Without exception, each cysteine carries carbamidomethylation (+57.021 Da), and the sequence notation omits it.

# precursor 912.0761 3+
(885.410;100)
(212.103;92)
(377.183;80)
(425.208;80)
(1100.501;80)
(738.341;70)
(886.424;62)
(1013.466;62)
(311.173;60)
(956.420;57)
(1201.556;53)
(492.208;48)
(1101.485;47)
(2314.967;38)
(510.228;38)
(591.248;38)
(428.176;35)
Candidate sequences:
  SEPNVNPESTTETFTSGAFFVDSDR | good
Chemical formula: C117H172N30O46; Theoretical neutral mass: 2733.2042 Da; Precursor error: +0.8 ppm; Share of listed intensity explained: 69%; Bond coverage: 8 of 24; Source protein: Glucose-6-phosphate 1-dehydrogenase (zwf, O54537); Measured neutral mass: 2733.206 Da
Matched peaks: [(377.183, "y3"), (492.208, "y4"), (885.410, "y7"), (1013.466, "y9"), (1100.501, "y10"), (1201.556, "y11"), (428.176, "b4"), (738.341, "b7"), (510.228, "b5-NH3"), (212.103, "internal PN"), (311.173, "internal PNV")]

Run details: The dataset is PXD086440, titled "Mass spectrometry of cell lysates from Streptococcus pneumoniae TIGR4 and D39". Species in the dataset: Streptococcus pneumoniae TIGR4 and Streptococcus pneumoniae D39. The sample: strain: D39; genotype: wild type; material: cell lysate; extract: size-exclusion fractions 4-5, >10 kDa, SDS-PAGE band. Proteolysis: trypsin. What were the spectra measured on? Q Exactive HF.